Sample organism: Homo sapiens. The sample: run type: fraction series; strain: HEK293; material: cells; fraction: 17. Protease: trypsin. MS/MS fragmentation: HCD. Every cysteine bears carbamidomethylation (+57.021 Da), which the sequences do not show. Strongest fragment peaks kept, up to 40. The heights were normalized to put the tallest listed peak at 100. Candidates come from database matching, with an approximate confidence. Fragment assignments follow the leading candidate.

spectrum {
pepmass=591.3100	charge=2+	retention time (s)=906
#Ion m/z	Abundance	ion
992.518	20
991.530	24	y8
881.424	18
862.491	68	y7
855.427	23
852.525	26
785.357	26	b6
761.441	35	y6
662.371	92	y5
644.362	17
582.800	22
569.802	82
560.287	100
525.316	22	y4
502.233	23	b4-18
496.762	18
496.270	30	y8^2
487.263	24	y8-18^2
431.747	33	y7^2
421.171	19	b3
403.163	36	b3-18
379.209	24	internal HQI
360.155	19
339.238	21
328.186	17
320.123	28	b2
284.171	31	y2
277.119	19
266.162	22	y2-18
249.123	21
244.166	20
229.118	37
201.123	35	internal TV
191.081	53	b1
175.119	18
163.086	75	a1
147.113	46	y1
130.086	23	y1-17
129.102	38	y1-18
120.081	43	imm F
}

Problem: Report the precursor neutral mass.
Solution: 1180.605 Da, where the mass equals 2 times (m/z − 1.00728).

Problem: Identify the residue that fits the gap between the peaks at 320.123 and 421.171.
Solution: The residue matching the gap of 101.048 is threonine (T), residue mass 101.048.

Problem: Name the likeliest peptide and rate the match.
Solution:
1) [+43.0058]-FETVHQIHK	99%